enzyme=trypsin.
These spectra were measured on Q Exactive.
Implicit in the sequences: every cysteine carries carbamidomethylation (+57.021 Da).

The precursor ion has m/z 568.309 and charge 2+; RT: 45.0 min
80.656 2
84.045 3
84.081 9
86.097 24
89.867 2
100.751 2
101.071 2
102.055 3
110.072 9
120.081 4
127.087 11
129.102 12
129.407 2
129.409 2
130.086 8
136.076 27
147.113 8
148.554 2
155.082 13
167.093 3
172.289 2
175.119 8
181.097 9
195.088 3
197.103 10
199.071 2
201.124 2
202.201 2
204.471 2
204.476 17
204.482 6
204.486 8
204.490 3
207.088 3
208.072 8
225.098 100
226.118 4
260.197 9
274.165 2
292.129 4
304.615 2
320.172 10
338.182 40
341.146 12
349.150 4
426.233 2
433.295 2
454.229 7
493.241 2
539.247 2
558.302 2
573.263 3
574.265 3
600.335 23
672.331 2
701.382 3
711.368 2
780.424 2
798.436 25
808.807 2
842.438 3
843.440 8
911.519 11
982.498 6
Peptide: SHLPTPQDLK
P(correct): 99%
Other candidates: -
Chemical formula: C50H82N14O16
Calculated mass: 1134.6033 Da
Explained intensity: 63%
Backbone bonds with an ion: 6 of 9
Measured neutral mass: 1134.603 Da
Interpreted peaks:
b(2) 225.098
b(3) 338.182
y(7) 798.436
Imm-L/I 86.097
y(5) 600.335
PQD internal 341.146
y(1)-H2O 129.102
y(8) 911.519
a(2) 197.103
b(3)-H2O 320.172
y(2) 260.197
Imm-K-NH3 84.081
Imm-H 110.072
y(1)-NH3 130.086
y(1) 147.113
PQDL internal 454.229
PQ internal 226.118
b(2)-H2O 207.088
y(6) 701.382
Imm-Q-NH3 84.045
y(7)-H2O 780.424
PTPQD internal 539.247
Imm-Q 101.071
Probable second peptide in the scan: YQGLVGPEDR [z=2] - y(1) 175.119, b(2) 292.129, b(3) 349.150, y(5) 573.263, y(6) 672.331, y(8) 842.438